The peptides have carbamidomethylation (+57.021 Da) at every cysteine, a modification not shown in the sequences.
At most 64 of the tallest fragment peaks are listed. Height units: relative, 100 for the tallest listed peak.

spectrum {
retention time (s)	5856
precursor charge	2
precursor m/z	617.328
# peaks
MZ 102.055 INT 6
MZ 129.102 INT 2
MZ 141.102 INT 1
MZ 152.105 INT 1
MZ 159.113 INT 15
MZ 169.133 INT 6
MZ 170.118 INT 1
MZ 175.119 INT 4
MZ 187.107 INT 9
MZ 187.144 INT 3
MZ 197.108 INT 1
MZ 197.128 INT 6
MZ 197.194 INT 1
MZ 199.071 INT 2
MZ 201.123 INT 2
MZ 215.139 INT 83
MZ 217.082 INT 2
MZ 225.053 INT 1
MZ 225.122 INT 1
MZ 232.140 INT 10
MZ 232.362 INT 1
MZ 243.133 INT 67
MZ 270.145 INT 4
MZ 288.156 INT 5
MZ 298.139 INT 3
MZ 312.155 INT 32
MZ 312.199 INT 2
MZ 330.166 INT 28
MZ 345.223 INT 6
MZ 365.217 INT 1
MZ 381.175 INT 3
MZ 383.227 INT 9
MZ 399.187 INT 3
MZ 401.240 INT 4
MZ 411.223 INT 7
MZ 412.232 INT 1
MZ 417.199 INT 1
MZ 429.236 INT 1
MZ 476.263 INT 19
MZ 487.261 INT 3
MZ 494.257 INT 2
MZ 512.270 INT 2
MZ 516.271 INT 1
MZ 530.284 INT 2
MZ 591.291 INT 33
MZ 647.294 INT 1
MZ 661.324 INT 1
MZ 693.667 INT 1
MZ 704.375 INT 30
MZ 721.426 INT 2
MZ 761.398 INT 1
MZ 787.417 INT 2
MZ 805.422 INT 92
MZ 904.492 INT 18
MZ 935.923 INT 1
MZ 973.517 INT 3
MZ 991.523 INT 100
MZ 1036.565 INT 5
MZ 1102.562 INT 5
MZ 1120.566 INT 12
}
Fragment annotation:
- y1+, 175.119
- y2+, 232.140
- y3+, 345.223
- y4+, 476.263
- y5+, 591.291
- y6+, 704.375
- y7+, 805.422
- y8+, 904.492
- y9+, 991.523
- y10+, 1120.566
- b2+, 243.133
- b3+, 330.166
- b4+, 429.236
- b5+, 530.284
- y7-H2O+, 787.417
- y9-H2O+, 973.517
- y9-H2O++, 487.261
- y10-H2O+, 1102.562
- b2-H2O+, 225.122
- b3-H2O+, 312.155
- b4-H2O+, 411.223
- b5-H2O+, 512.270
- a2+, 215.139
- a4+, 401.240
- internal-SV-CO, 159.113
- internal-SV, 187.107
- internal-ES-H2O, 199.071
- internal-VT, 201.123
- internal-ES, 217.082
- internal-SVT-H2O, 270.145
- internal-SVT, 288.156
- internal-ESVT, 417.199
- imm(E), 102.055
Top candidate: LESVTLDMLGR
Confidence: 99%
Formula: C52H92N14O18S
Calculated monoisotopic mass: 1232.6435 Da
Bonds covered: 10 of 10

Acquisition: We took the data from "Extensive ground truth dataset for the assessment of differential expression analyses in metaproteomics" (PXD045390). The protease used was trypsin. Run on Orbitrap Exploris 480, fragmented with HCD.